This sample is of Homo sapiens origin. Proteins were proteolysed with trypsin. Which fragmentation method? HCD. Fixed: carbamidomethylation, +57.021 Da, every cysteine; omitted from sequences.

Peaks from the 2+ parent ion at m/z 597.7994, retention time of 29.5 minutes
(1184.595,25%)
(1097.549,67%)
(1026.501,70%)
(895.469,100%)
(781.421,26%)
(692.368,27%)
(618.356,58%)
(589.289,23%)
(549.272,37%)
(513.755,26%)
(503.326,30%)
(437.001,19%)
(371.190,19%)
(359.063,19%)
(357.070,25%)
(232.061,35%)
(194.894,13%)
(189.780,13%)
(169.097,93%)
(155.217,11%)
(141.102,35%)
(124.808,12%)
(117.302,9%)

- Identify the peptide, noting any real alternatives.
  #1 PAMNYDKLSR - secure

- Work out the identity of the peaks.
  m/z 141.102: a2
m/z 169.097: b2
m/z 503.326: y4
m/z 513.755: y8^2+
m/z 549.272: y9^2+
m/z 589.289: parent-NH3^2+
m/z 618.356: y5
m/z 781.421: y6
m/z 895.469: y7
m/z 1026.501: y8
m/z 1097.549: y9

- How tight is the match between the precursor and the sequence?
  Error -1.7 ppm vs. calculated m/z 597.8004.

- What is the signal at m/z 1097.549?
  m/z 1097.549 corresponds to y9, i.e. the last 9 residues (AMNYDKLSR), charge 1+.